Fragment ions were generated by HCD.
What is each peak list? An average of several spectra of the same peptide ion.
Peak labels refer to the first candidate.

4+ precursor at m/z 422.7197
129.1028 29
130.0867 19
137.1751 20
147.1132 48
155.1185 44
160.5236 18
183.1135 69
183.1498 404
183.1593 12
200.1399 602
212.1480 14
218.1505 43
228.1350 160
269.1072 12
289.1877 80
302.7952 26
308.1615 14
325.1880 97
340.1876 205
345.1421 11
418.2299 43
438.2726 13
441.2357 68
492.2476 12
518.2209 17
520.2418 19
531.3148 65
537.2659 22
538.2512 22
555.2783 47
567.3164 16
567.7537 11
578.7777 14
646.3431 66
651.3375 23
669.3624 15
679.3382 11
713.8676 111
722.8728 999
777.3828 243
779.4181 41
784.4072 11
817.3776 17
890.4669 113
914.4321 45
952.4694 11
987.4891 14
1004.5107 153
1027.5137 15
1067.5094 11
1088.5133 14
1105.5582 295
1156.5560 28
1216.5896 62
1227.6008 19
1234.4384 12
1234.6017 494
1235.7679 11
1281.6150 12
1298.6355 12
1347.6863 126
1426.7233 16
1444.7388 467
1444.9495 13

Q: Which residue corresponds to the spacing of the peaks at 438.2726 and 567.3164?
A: Peak-to-peak difference 129.0438; matches glutamate (E), residue mass 129.0426.

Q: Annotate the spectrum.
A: 147.1132 = y1 | 218.1505 = y2 | 289.1877 = y3 | 418.2299 = y4 | 531.3148 = y5 | 646.3431 = y6 | 228.1350 = b2 | 325.1880 = b3 | 438.2726 = b4 | 567.3164 = b5 | 129.1028 = y1-H2O | 130.0867 = y1-NH3 | 308.1615 = b3-NH3 | 651.3375 = b6-NH3 | 200.1399 = a2 | 340.1876 = int PIE | 345.1421 = int ETN | 441.2357 = int PIET | 555.2783 = int PIETN

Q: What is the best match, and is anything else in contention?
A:
1) NLPIETNIM[+15.9949]DLEAAK, probability 95%